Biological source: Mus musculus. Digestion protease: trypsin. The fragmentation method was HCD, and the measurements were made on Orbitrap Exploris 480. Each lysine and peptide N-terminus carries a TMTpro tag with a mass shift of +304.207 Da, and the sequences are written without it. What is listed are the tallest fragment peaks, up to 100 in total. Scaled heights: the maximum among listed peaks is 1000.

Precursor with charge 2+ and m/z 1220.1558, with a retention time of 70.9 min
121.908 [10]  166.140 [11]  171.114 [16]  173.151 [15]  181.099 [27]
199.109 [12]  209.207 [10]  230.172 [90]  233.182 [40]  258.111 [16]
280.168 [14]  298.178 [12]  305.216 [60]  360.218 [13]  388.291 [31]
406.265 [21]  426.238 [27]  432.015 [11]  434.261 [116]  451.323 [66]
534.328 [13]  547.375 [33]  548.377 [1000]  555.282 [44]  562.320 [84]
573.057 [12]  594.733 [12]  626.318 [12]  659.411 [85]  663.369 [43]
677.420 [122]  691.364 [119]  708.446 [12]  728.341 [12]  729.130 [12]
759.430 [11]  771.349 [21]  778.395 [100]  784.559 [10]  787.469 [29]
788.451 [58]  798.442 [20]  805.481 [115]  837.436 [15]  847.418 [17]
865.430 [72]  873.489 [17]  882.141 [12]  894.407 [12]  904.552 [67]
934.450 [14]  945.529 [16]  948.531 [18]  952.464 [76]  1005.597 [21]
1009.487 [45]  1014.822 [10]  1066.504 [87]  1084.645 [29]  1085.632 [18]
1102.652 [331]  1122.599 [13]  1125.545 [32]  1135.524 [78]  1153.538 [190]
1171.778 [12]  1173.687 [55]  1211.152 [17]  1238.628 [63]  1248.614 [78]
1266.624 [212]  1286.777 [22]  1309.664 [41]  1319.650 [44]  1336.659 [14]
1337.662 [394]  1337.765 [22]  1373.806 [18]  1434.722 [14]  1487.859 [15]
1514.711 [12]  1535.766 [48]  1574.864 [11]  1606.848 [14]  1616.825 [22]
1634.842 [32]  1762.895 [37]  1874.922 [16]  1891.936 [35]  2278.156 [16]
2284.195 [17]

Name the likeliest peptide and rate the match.
EQESSSGGSLAPTVQEPK - 0.99

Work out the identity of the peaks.
m/z 171.114: internal-PT-28
m/z 181.099: internal-PT-18
m/z 199.109: internal-PT
m/z 258.111: internal-QE
m/z 280.168: internal-PTV-18
m/z 298.178: internal-PTV
m/z 305.216: intact tag
m/z 406.265: a1
m/z 426.238: internal-PTVQ
m/z 434.261: b1
m/z 451.323: y1
m/z 534.328: a2
m/z 548.377: y2
m/z 555.282: internal-PTVQE
m/z 562.320: b2
m/z 659.411: y3-18
m/z 663.369: a3
m/z 677.420: y3
m/z 691.364: b3
m/z 778.395: b4
m/z 787.469: y4-18
m/z 788.451: y4-17
m/z 805.481: y4
m/z 837.436: a5
m/z 847.418: b5-18
m/z 865.430: b5
m/z 904.552: y5
m/z 934.450: b6-18
m/z 952.464: b6
m/z 1005.597: y6
m/z 1009.487: b7
m/z 1066.504: b8
m/z 1084.645: y7-18
m/z 1085.632: y7-17
m/z 1102.652: y7
m/z 1125.545: a9
m/z 1135.524: b9-18
m/z 1153.538: b9
m/z 1173.687: y8
m/z 1211.152: precursor-18^2+
m/z 1238.628: a10
m/z 1248.614: b10-18
m/z 1266.624: b10
m/z 1286.777: y9
m/z 1309.664: a11
m/z 1319.650: b11-18
m/z 1337.662: b11
m/z 1373.806: y10
m/z 1434.722: b12
m/z 1487.859: y12
m/z 1535.766: b13
m/z 1606.848: a14
m/z 1616.825: b14-18
m/z 1634.842: b14
m/z 1762.895: b15
m/z 1874.922: b16-17
m/z 1891.936: b16

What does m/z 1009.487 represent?
m/z 1009.487 is assigned as b7, that is, the first 7 residues (EQESSSG), charge 1+.

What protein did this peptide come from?
Protein disulfide-isomerase TMX3 (Tmx3, Q8BXZ1), residues 431 to 448.

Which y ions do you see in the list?
y1, y2, y3, y4, y5, y6, y7, y8, y9, y10 and y12.

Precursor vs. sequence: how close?
The calculated value is m/z 1220.1466, and the resulting error is +7.6 ppm.